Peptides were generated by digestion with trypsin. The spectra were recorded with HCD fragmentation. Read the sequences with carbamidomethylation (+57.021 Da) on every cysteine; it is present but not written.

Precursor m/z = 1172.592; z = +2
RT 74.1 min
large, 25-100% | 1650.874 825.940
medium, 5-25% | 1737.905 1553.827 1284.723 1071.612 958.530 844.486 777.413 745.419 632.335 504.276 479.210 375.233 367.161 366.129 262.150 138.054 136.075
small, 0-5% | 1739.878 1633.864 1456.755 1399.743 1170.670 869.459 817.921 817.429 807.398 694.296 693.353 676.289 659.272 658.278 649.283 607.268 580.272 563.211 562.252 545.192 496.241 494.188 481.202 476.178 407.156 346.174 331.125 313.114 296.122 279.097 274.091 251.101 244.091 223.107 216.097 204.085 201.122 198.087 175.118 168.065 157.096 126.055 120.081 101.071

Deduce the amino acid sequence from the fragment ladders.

For the precursor at m/z 1172.592 in charge state 2+, the neutral mass is 2343.169 Da.

Reading from the C-terminal end, the y series starts at water plus a proton (19.018):
y1 175.118: +156.100 = R
y2 262.150: +87.032 = S
y3 375.233: +113.083 = L/I
y4 504.276: +129.043 = E
y5 632.335: +128.059 = Q
y6 745.419: +113.084 = L/I
y7 844.486: +99.067 = V
y8 958.530: +114.044 = N
y9 1071.612: +113.082 = L/I
y10 1170.670: +99.058 = V
y11 1284.723: +114.053 = N
y12 1399.743: +115.020 = D
y13 1456.755: +57.012 = G
y14 1553.827: +97.072 = P
y15 1650.874: +97.047 = P
y16 1737.905: +87.031 = S
The whole peptide (MH+) lies 606.27 above the last y ion, matching an open gap

The b series goes from the N-terminus, and its starting value is a proton (1.007):
b2 201.122: +200.115 = possibly L/I + S, or T + V
b4 479.210: +278.088 = possibly D + Y, or M + M(+15.99)
b5 607.268: +128.058 = Q
b6 694.296: +87.028 = S

These singly charged ions give only part of the sequence: (200.115 Da)(278.088 Da)QSPPGDNVLNVLQELSR. Read L as L or I.

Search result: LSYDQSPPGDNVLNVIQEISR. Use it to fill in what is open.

200.115 = LS (calculated 200.116)
278.088 = YD (calculated 278.090)
Peptide mass: 2343.171 Da (calculated).

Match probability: 99%
Peak labels:
imm(Q): 101.071
imm(Y): 136.075
y1: 175.118
internal QS-H2O: 198.087
b2: 201.122
internal QS: 216.097
internal SY-CO: 223.107
internal DQ: 244.091
internal SY: 251.101
y2: 262.150
internal YD: 279.097
internal DQS-H2O: 313.114
internal DQS: 331.125
b3-H2O: 346.174
internal SYD: 366.129
internal PPGD: 367.161
y3: 375.233
internal YDQ: 407.156
b4: 479.210
internal PPGDN: 481.202
internal SYDQ: 494.188
y4: 504.276
internal PPGDNV: 580.272
b5: 607.268
y5: 632.335
b6-H2O: 676.289
b6: 694.296
y6: 745.419
y14++: 777.413
y15-NH3++: 817.429
y15++: 825.940
y7: 844.486
y16++: 869.459
y8: 958.530
y9: 1071.612
y10: 1170.670
y11: 1284.723
y12: 1399.743
y13: 1456.755
y14: 1553.827
y15-NH3: 1633.864
y15: 1650.874
y16: 1737.905